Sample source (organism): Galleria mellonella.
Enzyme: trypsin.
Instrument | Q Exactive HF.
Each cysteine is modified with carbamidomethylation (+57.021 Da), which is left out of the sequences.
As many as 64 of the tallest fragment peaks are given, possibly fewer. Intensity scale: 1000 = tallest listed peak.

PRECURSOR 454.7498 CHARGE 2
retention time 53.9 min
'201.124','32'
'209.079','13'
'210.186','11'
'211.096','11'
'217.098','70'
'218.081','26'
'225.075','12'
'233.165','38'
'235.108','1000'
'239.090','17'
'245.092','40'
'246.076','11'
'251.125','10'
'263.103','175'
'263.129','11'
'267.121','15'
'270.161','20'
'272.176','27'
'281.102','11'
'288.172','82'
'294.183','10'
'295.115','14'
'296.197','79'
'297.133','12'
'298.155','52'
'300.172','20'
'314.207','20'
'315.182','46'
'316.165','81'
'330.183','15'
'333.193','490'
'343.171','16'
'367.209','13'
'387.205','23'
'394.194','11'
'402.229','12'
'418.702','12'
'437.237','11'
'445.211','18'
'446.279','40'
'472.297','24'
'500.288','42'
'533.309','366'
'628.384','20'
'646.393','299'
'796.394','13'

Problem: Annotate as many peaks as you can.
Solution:
- 201.12: internal IS
- 235.11: a(2)
- 245.09: b(2)-H2O
- 263.10: b(2)
- 272.18: internal IW-CO
- 296.20: internal ISI-H2O
- 300.17: internal IW
- 314.21: internal ISI
- 315.18: y(2)-H2O
- 316.17: y(2)-NH3
- 333.19: y(2)
- 387.21: internal SIW
- 445.21: b(4)-H2O
- 446.28: y(3)
- 500.29: internal ISIW
- 533.31: y(4)
- 628.38: y(5)-H2O
- 646.39: y(5)

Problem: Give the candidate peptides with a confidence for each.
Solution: {"DFISIWK": "99%"}